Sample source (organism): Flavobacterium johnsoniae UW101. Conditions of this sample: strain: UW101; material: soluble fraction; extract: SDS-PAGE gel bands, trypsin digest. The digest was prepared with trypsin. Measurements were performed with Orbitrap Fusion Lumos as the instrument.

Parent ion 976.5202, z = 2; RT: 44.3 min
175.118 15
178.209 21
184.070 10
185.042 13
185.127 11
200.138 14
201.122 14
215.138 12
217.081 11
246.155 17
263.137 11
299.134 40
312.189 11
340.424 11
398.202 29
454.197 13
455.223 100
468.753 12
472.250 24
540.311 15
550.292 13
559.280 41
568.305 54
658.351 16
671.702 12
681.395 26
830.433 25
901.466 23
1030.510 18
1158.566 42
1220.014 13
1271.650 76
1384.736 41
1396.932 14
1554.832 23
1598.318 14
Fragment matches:
175.12 y1 +R
246.16 y2 +A
472.25 y4 +PE
559.28 y5 +S
658.35 y6 +V
830.43 y8 +TA
901.47 y9 +A
1030.51 y10 +E
1158.57 y11 +Q
1271.65 y12 +I
1384.74 y13 +I
1554.83 y15 +GL
299.13 b4
398.20 b5 +V
455.22 b6 +G
568.31 b7 +L
681.40 b8 +I
550.29 b7-H2O
540.31 a7
Top candidate: [Delta:H(2)C(2)]-ASGGVGLIIQEATAVSPEAR, fairly high
Modifications: an acetaldehyde adduct on the N-terminus; Precursor error: -5.9 ppm; Intensity explained: 75%; Bond coverage: 14 of 19; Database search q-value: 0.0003; From protein: NADH:flavin oxidoreductase/NADH oxidase (Fjoh_1165, A5FKS1); Species: Flavobacterium johnsoniae; Precursor neutral mass: 1951.026 Da; Residues the ladder does not order: A1-G4, T13-A14, P17-E18